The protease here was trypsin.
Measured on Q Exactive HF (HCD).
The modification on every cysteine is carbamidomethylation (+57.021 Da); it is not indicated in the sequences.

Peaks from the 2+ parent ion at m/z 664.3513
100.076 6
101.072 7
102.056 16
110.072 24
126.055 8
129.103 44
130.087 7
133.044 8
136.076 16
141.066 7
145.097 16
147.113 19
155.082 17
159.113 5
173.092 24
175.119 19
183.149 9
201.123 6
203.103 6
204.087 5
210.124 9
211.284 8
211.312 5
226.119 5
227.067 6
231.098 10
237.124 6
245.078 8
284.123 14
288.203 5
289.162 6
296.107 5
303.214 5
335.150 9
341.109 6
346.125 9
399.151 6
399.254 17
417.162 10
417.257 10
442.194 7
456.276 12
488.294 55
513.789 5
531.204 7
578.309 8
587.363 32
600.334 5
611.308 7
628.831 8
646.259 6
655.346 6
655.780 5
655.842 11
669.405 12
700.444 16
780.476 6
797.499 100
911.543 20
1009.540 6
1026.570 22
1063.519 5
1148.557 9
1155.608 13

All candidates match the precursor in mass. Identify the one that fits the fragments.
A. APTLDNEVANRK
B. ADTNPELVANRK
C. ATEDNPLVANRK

Selected: C, ATEDNPLVANRK. Looking at matched b and y ions, we get 6 for A, 7 for B and 18 for C.

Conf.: 0.99
Ion assignments: E immonium at 102.056; y1-H2O at 129.103; y1-NH3 at 130.087; a2 at 145.097; y1 at 147.113; b2-H2O at 155.082; b2 at 173.092; internal TE-CO at 203.103; internal ED-H2O at 227.067; internal TE at 231.098; internal ED at 245.078; b3-H2O at 284.123; y2 at 303.214; internal TED at 346.125; b4-H2O at 399.151; y7^2 at 399.254; b4 at 417.162; y3 at 417.257; y8^2 at 456.276; y4 at 488.294; y9^2 at 513.789; b5 at 531.204; y10^2 at 578.309; y5 at 587.363; y11^2 at 628.831; p-H2O^2 at 655.346; p-NH3^2 at 655.842; y6 at 700.444; y7-NH3 at 780.476; y7 at 797.499; y8 at 911.543; y9-NH3 at 1009.540; y9 at 1026.570; y10 at 1155.608